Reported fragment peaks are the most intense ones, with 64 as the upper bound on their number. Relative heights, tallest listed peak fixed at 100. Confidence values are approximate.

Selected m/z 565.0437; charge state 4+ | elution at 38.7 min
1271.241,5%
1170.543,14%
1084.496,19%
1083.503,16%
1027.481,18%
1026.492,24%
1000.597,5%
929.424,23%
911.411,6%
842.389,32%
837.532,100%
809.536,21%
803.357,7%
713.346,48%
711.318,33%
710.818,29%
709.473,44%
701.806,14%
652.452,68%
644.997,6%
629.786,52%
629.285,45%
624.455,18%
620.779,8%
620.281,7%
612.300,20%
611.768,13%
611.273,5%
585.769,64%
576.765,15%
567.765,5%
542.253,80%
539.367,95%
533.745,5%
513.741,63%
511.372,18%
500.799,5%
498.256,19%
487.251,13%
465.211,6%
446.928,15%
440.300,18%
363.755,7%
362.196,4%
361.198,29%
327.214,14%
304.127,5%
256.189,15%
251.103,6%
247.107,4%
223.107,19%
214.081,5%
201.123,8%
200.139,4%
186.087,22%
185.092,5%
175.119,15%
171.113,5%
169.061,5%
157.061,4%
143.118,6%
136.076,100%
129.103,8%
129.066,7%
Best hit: IGRIVIGQYSSGPSETNHWR
Estimated confidence: 99%
Modifications: none | Formula: C99H153N31O30 | Calculated monoisotopic mass: 2256.1400 Da | Matched intensity: 86% | Protein match: Synaptotagmin-17 (SYT17, Q9BSW7) | Location: 422-441 | Taxon: Homo sapiens | Neutral mass: 2256.146 Da | Stretches of unproven order: I1-G2
Annotation:
136.08: immonium Y
143.12: a_2
171.11: b_2
175.12: y_1
185.09: int(PS)
186.09: int(GQ)
223.11: int(YS-CO)
251.10: int(YS)
327.21: b_3
361.20: y_2
440.30: b_4
465.21: y_7(2+)
498.26: y_3
500.80: b_9(2+)
511.37: a_5
513.74: y_8(2+)
533.75: y_9-NH3(2+)
539.37: b_5
542.25: y_9(2+)
576.77: y_10-H2O(2+)
585.77: y_10(2+)
612.30: y_4
620.28: y_11-H2O(2+)
620.78: y_11-NH3(2+)
624.46: a_6
629.29: y_11(2+)
629.79: y_11(2+) isotope
652.45: b_6
701.81: y_12-H2O(2+)
709.47: b_7
710.82: y_12(2+)
711.32: y_12(2+) isotope
713.35: y_5
803.36: y_14(2+)
809.54: a_8
837.53: b_8
842.39: y_6
911.41: y_7-H2O
929.42: y_7
1000.60: b_9
1083.50: y_9
1170.54: y_10

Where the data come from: Sample organism: Homo sapiens. Precursor fragmentation: HCD.